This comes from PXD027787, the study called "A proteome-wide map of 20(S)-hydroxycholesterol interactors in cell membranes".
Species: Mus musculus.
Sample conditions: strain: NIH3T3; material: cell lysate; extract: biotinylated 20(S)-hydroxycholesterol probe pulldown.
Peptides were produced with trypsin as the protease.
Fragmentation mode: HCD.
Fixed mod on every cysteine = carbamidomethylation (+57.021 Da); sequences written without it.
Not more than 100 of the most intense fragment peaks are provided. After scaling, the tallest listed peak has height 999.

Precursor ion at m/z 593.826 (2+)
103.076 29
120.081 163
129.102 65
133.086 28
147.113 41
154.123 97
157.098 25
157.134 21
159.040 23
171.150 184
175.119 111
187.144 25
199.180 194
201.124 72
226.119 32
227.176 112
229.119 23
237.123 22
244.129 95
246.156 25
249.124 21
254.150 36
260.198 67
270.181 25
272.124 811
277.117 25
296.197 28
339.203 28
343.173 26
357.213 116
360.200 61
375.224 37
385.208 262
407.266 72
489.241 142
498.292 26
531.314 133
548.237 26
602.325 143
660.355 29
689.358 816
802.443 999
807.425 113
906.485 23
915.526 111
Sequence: [Carbamyl]-DLIISIENAR
Estimated confidence: 0.85
Mods: carbamylation on the N-terminus
Intensity explained: 75%
Protein's organism: Mus musculus
Neutral mass: 1185.637 Da
Order not shown by the fragments: none
Explained peaks: b1 (159.040); y1 (175.119); int. LI-CO (199.180); int. IS (201.124); int. LI (227.176); a2 (244.129); y2 (246.156); b2 (272.124); y3-NH3 (343.173); a3 (357.213); y3 (360.200); b3 (385.208); y4 (489.241); b4 (498.292); y5 (602.325); y6 (689.358); y7 (802.443); y8 (915.526)